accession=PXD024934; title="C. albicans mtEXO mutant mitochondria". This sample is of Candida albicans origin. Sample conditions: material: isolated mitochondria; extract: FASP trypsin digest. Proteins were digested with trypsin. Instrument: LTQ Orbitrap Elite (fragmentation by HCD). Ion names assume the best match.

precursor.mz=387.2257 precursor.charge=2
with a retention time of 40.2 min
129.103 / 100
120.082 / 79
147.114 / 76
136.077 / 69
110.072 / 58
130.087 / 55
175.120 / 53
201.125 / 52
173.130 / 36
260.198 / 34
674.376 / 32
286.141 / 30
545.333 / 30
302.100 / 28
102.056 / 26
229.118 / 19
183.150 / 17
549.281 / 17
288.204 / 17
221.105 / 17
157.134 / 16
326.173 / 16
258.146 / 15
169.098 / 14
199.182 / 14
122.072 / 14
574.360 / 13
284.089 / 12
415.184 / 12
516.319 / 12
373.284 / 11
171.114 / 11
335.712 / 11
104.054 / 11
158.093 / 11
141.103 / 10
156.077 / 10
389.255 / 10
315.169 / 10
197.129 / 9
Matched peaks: imm E (102.056) | y1-H2O (129.103) | y1-NH3 (130.087) | y1 (147.114) | a2 (201.125) | b2 (229.118) | a3 (258.146) | y2 (260.198) | internal EGD-H2O (284.089) | b3 (286.141) | internal EGD (302.100) | y3 (373.284) | internal EGDL (415.184) | y5 (545.333) | y6 (674.376)
Interpretation: VEGDLLK
Probability: 99%
Other possibilities: n/a
Mods: none
Mass error: +4.9 ppm
Bond coverage: 6 of 6
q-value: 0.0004
Protein's organism: Candida albicans
Observed mass: 772.437 Da
Order taken from the database: none